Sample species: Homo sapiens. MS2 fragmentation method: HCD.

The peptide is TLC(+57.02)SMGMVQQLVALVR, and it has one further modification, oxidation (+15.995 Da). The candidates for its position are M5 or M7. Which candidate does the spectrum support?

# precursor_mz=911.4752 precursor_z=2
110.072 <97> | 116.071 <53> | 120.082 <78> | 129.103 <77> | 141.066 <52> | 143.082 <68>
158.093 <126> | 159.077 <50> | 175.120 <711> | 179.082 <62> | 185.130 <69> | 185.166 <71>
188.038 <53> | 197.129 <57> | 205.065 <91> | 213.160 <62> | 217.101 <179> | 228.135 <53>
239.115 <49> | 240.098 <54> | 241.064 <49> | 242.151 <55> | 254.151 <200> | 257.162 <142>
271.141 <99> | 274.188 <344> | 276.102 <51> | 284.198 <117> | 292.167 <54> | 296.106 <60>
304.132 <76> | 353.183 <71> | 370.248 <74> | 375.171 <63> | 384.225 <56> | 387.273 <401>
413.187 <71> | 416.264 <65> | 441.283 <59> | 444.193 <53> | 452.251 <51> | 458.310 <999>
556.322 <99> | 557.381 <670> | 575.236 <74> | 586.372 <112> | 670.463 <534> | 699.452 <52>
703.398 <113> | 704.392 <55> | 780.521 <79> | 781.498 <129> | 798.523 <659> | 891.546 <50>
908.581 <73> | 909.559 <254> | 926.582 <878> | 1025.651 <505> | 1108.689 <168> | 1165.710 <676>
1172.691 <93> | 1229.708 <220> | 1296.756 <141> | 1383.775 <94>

Modification site M7, peptide TLC(+57.02)SMGM(+15.99)VQQLVALVR. Compatible with y10 at 1172.691 and y11 at 1229.708: M7. Not compatible: M5.

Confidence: near certain, 99%
Fragment assignments: y4 at 458.31; y8 at 926.58; y1 at 175.12; y11-CH4SO at 1165.71; y5 at 557.38; y7 at 798.52; y6 at 670.46; y9 at 1025.65; y3 at 387.27; y2 at 274.19; y8-NH3 at 909.56; y11 at 1229.71; y10-CH4SO at 1108.69; y2-NH3 at 257.16; y12-CH4SO at 1296.76; y7-NH3 at 781.50; y1-NH3 at 158.09; int LVA at 284.20; y13-CH4SO at 1383.78; y10 at 1172.69; int GM(+15.99) at 205.07; int GM(+15.99)V at 304.13; b5-H2O at 575.24; y3-NH3 at 370.25; int LV-CO at 185.17; int AL at 185.13; b3 at 375.17; int LV at 213.16; y4-NH3 at 441.28; b2-H2O at 197.13; int QL at 242.15; b4-H2O at 444.19; int VQ at 228.14; int SMG at 276.10